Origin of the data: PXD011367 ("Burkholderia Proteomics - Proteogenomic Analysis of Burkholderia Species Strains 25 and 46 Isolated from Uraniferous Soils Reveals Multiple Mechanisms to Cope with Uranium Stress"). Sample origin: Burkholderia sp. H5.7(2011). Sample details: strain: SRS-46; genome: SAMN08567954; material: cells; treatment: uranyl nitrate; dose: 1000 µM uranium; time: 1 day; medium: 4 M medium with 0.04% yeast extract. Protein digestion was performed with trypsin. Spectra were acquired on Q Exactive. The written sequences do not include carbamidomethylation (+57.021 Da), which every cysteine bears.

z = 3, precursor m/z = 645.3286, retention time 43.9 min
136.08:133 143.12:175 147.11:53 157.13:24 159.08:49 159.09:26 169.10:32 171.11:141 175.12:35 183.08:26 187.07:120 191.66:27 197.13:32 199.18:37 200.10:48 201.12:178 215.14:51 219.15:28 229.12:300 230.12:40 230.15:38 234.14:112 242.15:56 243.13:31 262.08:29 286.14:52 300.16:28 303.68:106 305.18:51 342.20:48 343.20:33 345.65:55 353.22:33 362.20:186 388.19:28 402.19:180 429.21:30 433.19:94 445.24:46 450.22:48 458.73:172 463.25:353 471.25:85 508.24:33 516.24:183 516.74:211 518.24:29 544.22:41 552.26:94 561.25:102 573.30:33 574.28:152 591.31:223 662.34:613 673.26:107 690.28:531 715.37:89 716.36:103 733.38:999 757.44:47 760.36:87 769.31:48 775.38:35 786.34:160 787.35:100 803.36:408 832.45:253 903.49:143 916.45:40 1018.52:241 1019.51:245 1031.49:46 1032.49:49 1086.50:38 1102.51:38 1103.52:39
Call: M(+15.99)NK(+43.01)QELIDAVAAQTGASK (confidence 75%); or (+43.01)-M(+15.99)NKQELIDAVAAQTGASK (confidence 15%)
These differ only in where the modification sits.
From protein: Bacterial DNA-binding family protein (hupB, A0A081V8L5)
Residues: 1-18
Measured neutral mass: 1932.964 Da
Peak annotations, assuming the first:
143.12	internal AV-CO
147.11	y1
159.08	internal TG
171.11	internal AV
187.07	internal DA
200.10	internal AQ
201.12	internal ID-CO
215.14	internal EL-CO
229.12	internal ID
234.14	y2
242.15	internal AVA
243.13	internal EL
262.08	b2
286.14	internal DAV
305.18	y3
342.20	internal LID
345.65	b5^2
362.20	y4
402.19	b6^2
429.21	internal K(+43.01)QE
433.19	b3
445.24	y5-H2O
450.22	b7-NH3^2
458.73	b7^2
463.25	y5
471.25	internal ELID
516.24	b8^2
516.74	b8^2 M+1
544.22	b4-NH3
561.25	b4
573.30	y6-H2O
574.28	y6-NH3
591.31	y6
662.34	y7
673.26	b5-NH3
690.28	b5
715.37	y8-H2O
716.36	y8-NH3
733.38	y8
775.38	a6
786.34	b6-NH3
803.36	b6
832.45	y9
903.49	y10
916.45	b7
1018.52	y11
1019.51	y11 M+1
1031.49	b8
1032.49	b8 M+1
1102.51	b9
1103.52	b9 M+1